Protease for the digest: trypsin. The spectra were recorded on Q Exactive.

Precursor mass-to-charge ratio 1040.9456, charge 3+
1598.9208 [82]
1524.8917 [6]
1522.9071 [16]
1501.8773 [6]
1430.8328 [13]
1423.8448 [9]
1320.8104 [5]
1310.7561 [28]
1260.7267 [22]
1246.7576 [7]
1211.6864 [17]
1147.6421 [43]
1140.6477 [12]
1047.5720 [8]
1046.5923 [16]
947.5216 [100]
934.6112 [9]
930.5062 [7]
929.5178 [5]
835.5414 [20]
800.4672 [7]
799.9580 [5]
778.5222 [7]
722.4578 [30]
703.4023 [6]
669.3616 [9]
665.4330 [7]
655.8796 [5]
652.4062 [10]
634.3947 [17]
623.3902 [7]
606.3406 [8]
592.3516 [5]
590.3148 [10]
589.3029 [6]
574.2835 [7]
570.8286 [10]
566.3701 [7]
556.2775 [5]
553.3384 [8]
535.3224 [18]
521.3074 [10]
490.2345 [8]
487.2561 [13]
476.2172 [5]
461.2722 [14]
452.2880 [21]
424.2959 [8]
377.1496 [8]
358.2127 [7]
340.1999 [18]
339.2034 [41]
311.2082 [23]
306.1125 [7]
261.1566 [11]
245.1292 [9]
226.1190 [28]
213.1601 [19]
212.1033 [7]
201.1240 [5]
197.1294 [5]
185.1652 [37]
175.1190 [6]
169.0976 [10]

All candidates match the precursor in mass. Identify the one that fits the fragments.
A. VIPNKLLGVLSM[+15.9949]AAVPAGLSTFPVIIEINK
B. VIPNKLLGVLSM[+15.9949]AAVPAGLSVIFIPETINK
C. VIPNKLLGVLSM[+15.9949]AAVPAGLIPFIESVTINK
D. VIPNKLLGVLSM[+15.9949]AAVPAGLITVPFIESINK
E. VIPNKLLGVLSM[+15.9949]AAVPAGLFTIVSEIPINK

Answer: D, VIPNKLLGVLSM[+15.9949]AAVPAGLITVPFIESINK.

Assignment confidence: high, 99%
Fragment annotation: 261.1566 -> y2 +NK | 461.2722 -> y4 +SI | 590.3148 -> y5 +E | 703.4023 -> y6 +I | 947.5216 -> y8 +PF | 1046.5923 -> y9 +V | 1147.6421 -> y10 +T | 1260.7267 -> y11 +I | 1430.8328 -> y13 +GL | 1501.8773 -> y14 +A | 1598.9208 -> y15 +P | 799.9580 -> y15++ | 213.1601 -> b2 +VI | 665.4330 -> b6 | 778.5222 -> b7 +L | 835.5414 -> b8 +G | 934.6112 -> b9 +V | 1423.8448 -> b14 | 1522.9071 -> b15 +V | 929.5178 -> y8-H2O | 930.5062 -> y8-NH3 | 535.3224 -> b5-NH3 | 185.1652 -> a2 | 169.0976 -> int(PA) | 197.1294 -> int(VP) | 201.1240 -> int(LS) | 212.1033 -> int(PN) | 226.1190 -> int(PAG) | 245.1292 -> int(PF) | 306.1125 -> int(SM[+15.9949]A) | 339.2034 -> int(AAVP) | 340.1999 -> int(PNK) | 358.2127 -> int(PFI) | 377.1496 -> int(SM[+15.9949]AA) | 452.2880 -> int(PAGLI) | 487.2561 -> int(PFIE) | 553.3384 -> int(PAGLIT) | 566.3701 -> int(PNKLL) | 623.3902 -> int(PNKLLG)